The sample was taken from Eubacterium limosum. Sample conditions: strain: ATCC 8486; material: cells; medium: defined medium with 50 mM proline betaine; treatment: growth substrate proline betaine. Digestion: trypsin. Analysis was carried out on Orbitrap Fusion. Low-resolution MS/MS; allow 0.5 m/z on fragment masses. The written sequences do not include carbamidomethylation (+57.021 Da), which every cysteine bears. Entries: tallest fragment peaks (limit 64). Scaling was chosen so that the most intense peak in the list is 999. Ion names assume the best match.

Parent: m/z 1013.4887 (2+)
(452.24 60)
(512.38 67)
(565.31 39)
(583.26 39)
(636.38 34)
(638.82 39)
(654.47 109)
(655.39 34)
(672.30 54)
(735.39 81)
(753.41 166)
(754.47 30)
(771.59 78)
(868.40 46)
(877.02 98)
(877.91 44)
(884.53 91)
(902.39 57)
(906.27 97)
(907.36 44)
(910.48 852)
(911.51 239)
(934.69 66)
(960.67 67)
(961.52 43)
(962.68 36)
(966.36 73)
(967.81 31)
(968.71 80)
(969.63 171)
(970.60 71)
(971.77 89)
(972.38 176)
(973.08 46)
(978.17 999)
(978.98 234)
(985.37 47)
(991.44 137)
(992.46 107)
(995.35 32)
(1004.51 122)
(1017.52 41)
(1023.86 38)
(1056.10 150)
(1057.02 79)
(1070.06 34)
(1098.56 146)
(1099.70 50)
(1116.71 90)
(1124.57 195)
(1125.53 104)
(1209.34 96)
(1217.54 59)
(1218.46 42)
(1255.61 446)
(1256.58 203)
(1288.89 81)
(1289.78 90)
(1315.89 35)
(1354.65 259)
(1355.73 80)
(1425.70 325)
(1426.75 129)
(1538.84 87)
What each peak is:
512.38 y4
583.26 b6-H2O
654.47 b7-H2O
672.30 b7
753.41 b8-H2O
771.59 b8
877.02 y15²⁺
884.53 b9-H2O
902.39 b9
910.48 y7
911.51 y7 iso1
934.69 y16²⁺
991.44 y8-H2O
1004.51 prec-H2O²⁺
1017.52 b10
1098.56 b11-H2O
1099.70 b11-H2O iso1
1116.71 b11
1124.57 y9
1125.53 y9 iso1
1255.61 y10
1256.58 y10 iso1
1354.65 y11
1355.73 y11 iso1
1425.70 y12
1426.75 y12 iso1
1538.84 y13
Peptide candidates: {"SADLTIAVMDVPWDEAHR": 0.99}
Elemental formula: C88H136N24O29S | Bond coverage: 10 of 17 | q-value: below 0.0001 | Protein: Glucose-1-phosphate adenylyltransferase (glgC, A0AAC9QTF4) | Protein's organism: Eubacterium limosum